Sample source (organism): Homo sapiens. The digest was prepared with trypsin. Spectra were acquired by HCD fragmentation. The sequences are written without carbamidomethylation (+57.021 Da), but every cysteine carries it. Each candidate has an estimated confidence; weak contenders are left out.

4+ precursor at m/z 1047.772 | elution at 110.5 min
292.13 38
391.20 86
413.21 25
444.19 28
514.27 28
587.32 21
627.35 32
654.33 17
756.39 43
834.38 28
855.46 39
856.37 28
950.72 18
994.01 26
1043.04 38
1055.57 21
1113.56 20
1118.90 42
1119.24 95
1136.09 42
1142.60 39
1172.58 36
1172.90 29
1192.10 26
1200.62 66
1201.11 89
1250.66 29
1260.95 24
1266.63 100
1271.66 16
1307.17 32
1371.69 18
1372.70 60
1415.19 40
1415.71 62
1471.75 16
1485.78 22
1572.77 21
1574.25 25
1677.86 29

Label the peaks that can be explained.
int. YQ 292.13, b3 391.20, y3 413.21, int. PVSC 444.19, y4 514.27, b5 587.32, y5 627.35, int. PVSCPL 654.33, y6 756.39, b7 834.38, y7 855.46, y18(2+) 1043.04, y9 1055.57, y30(3+) 1118.90, y30(3+) 13C 1119.24, y20(2+) 1136.09, y10 1142.60, y21-NH3(2+) 1192.10, y21(2+) 1200.62, y34(3+) 1266.63, y11 1271.66, y23(2+) 1307.17, y24(2+) 1371.69, y12 1372.70, y25(2+) 1415.19, y26(2+) 1471.75, y13 1485.78, y28(2+) 1572.77, y30(2+) 1677.86

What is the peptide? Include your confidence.
VYQPVSCPLSDLSENVESVVNEEKITESSLVEITEHK, 99%

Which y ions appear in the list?
y3, y4, y5, y6, y7, y9, y10, y11, y12, y13, y18, y20, y21, y23, y24, y25, y26, y28, y30 and y34.

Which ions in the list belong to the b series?
b3, b5 and b7.

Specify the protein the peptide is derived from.
Protein SCAF11 (SCAF11, Q99590), residues 560 to 596.